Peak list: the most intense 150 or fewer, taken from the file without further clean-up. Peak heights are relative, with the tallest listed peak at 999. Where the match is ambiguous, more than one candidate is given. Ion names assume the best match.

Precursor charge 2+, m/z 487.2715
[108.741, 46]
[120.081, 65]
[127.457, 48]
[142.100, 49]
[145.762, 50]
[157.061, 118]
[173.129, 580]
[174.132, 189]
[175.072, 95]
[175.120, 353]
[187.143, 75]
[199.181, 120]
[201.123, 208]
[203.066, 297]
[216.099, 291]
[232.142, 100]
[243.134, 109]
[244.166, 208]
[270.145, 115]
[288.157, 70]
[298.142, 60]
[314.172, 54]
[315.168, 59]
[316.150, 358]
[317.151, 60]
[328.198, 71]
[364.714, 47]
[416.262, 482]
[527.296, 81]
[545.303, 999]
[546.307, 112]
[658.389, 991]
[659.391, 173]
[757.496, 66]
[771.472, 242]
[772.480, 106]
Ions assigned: y1 +R at 175.120 | y2 +G at 232.142 | y4 +AL at 416.262 | y5 +E at 545.303 | y6 +L at 658.389 | y7 +I at 771.472 | b2 +SD at 203.066 | b3 +I at 316.150 | y3-NH3 at 328.198 | y5-H2O at 527.296 | b3-H2O at 298.142 | a2 at 175.072 | a3 at 288.157 | int. LE at 243.134 | int. LEA at 314.172 | b3+i at 317.151 | y5+i at 546.307 | y6+i at 659.391 | y7+i at 772.480
Best candidate: SDILEALGR, secure
Chemical formula: C41H72N12O15 | Calculated mass: 972.5240 Da | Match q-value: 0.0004 | Protein: Periostin (POSTN, Q15063) | Taxon: Homo sapiens | Termini: one end was not made by the enzyme | Order not fixed by the main ion series: S1-D2, A6-L7

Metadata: The biological material was derived from Homo sapiens. Experimental condition: material: brain tumor tissue; clinical group: meningioma. The enzyme used for digestion was trypsin. Instrument: Q Exactive; fragmentation: HCD.